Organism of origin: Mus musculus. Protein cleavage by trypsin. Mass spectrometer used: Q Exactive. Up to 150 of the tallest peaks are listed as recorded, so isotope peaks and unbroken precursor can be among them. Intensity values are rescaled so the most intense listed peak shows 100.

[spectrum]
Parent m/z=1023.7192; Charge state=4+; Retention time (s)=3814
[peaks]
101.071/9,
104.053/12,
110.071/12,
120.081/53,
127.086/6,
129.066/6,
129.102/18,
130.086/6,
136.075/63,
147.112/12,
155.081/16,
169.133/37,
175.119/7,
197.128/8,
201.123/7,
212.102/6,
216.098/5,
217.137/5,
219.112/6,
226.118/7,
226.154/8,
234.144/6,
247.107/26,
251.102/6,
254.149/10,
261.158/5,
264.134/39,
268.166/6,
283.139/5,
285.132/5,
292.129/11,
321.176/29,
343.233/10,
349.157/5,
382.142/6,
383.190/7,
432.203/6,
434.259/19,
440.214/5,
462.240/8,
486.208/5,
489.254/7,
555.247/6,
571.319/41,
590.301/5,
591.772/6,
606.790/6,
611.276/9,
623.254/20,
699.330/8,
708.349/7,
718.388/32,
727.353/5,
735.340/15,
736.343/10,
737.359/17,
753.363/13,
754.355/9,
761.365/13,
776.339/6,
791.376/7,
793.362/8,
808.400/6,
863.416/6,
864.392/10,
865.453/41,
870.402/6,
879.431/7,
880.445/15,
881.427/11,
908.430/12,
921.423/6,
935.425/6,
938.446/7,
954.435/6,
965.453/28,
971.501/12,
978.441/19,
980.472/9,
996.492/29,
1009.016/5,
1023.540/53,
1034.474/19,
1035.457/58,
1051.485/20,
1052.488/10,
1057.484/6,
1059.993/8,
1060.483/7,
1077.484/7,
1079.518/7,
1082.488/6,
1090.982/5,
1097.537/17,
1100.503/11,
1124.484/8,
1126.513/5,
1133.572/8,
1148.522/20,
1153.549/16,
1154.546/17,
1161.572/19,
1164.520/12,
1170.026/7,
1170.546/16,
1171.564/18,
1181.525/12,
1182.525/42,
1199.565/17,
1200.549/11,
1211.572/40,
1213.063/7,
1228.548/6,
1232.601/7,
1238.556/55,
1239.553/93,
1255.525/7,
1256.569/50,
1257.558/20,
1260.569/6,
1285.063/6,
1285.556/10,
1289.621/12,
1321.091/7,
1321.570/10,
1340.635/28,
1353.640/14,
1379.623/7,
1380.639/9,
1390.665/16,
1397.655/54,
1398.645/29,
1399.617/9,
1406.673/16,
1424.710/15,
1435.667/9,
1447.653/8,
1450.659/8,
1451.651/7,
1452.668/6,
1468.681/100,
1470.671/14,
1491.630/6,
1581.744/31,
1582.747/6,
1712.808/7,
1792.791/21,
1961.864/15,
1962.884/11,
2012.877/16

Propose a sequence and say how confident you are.
QYPNHLGAGGGFGPVADDGYGVSYMIAGENTMFFHISSK - 99%

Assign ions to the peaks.
1468.681 y13; 1239.553 b13-NH3; 136.075 immonium Y; 1035.457 b11-NH3; 1238.556 b13-H2O; 1397.655 y12; 120.081 immonium F; 1256.569 b13; 1182.525 b12-NH3; 865.453 y7; 571.319 y5; 1211.572 y10; 264.134 a2; 169.133 int. PV-CO; 718.388 y6; 1581.744 y14; 996.492 y8; 321.176 y3; 1340.635 y11; 1792.791 b19-H2O; 623.254 b5-NH3; 1051.485 y19-NH3^2; 434.259 y4; 978.441 b10-NH3; 1034.474 b11-H2O; 129.102 y1-H2O; 1171.564 a12; 1097.537 y9; 1199.565 b12; 2012.877 b21-H2O; 155.081 int. GP; 735.340 b6-H2O; 1353.640 b14; 753.363 b6; 761.365 y20^3; 110.071 immonium H; 1181.525 b12-H2O; 147.112 y1; 104.053 immonium M; 292.129 b2; 1100.503 b23-NH3^2; 881.427 b8; 1285.556 y23^2 M+1; 254.149 int. GPV; 864.392 b8-NH3; 736.343 b6-H2O M+1; 1380.639 y12-NH3; 101.071 a1; 1435.667 b15-NH3; 1450.659 y13-H2O; 793.362 b7-NH3; 1059.993 y19^2; 699.330 y12^2; 197.128 int. PV; 1379.623 y12-H2O; 383.190 int. PVAD; 791.376 y14^2; 201.123 int. IS; 1712.808 y15; 1170.026 y21^2; 938.446 b9; 1451.651 y13-H2O M+1; 1079.518 y9-H2O; 863.416 b8-H2O; 268.166 int. PVA; 382.142 int. SYM; 234.144 y2; 921.423 b9-NH3; 251.102 int. SY; 127.086 int. GP-CO; 591.772 b12-NH3^2; 1582.747 y14 M+1; 432.203 b8-H2O^2; 212.102 int. PN; 1285.063 y23^2; 130.086 y1-NH3; 129.066 int. GA; 216.098 int. NT; 590.301 int. PNHLGA; 285.132 int. FH